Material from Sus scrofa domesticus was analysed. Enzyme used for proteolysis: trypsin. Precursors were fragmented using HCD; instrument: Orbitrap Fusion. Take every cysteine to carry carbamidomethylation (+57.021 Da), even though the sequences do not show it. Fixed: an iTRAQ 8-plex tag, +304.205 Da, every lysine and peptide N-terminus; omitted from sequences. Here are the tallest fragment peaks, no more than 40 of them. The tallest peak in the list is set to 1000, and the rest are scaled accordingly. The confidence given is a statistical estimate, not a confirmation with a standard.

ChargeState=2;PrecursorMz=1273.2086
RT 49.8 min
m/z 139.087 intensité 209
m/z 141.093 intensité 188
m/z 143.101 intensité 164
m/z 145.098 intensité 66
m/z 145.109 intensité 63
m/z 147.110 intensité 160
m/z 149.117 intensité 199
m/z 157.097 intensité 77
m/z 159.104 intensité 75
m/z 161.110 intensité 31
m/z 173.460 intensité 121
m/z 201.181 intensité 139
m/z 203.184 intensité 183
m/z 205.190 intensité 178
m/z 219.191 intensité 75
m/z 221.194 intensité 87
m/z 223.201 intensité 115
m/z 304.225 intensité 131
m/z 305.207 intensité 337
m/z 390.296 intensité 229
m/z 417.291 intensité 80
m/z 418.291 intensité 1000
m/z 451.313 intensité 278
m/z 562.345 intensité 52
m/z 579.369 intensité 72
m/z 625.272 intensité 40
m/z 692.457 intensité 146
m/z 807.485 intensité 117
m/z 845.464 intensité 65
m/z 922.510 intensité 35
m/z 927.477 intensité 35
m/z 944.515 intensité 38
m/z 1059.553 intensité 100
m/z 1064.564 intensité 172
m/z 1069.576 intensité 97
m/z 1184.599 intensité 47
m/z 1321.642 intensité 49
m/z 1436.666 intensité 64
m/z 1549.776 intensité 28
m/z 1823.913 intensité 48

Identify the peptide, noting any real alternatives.
IPEGEKVDFDDIQK
Reliability: 99%
Could also be: n/a

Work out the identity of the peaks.
m/z 390.30: a1
m/z 418.29: b1
m/z 451.31: y1
m/z 562.35: y2-NH3
m/z 579.37: y2
m/z 692.46: y3
m/z 807.49: y4
m/z 845.46: int(PEGEK)
m/z 922.51: y5
m/z 927.48: b11++
m/z 1064.56: y13++
m/z 1069.58: y6
m/z 1184.60: y7

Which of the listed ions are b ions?
b1 and b11.

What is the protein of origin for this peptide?
Troponin T, fast skeletal muscle (TNNT3, Q75NG9), residues 61 to 74.

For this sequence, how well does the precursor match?
The error is -7.0 ppm, given a calculated m/z of 1273.2174.

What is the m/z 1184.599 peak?
Peak m/z 1184.599 -> y7: the last 7 residues (DFDDIQK), charge 1+.